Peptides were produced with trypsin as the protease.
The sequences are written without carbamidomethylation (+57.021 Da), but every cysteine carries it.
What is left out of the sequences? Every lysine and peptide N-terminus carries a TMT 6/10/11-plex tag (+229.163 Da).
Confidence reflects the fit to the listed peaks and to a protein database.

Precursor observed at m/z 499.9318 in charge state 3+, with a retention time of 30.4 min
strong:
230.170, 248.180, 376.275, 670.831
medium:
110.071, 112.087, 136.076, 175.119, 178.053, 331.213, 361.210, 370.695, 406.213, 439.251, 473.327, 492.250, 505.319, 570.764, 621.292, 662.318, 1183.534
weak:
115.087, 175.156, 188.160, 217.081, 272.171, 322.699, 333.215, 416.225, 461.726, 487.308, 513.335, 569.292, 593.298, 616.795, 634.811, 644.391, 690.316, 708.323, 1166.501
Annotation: y1 +K at 376.28, y2 +E at 505.32, y3(2+) +R at 331.21, y5(2+) +SE at 439.25, y7(2+) +ME at 569.29, b1 +M at 361.21, b2 +M at 492.25, b3 +E at 621.29, b4 +S at 708.32, y2-18 at 487.31, y3-17 at 644.39, y3-17(2+) at 322.70, b4-18 at 690.32, a1 at 333.22, a3 at 593.30, immonium R-17 at 112.09, tag ion at 230.17
Top candidate: MMESEREK (very high, 99%)
PTMs: only the fixed ones
Elemental formula: C56[13C]8H110N14[15N]2O20S2
Monoisotopic mass: 1496.7733 Da
Explained intensity: 46%
Order not fixed by the main ion series: none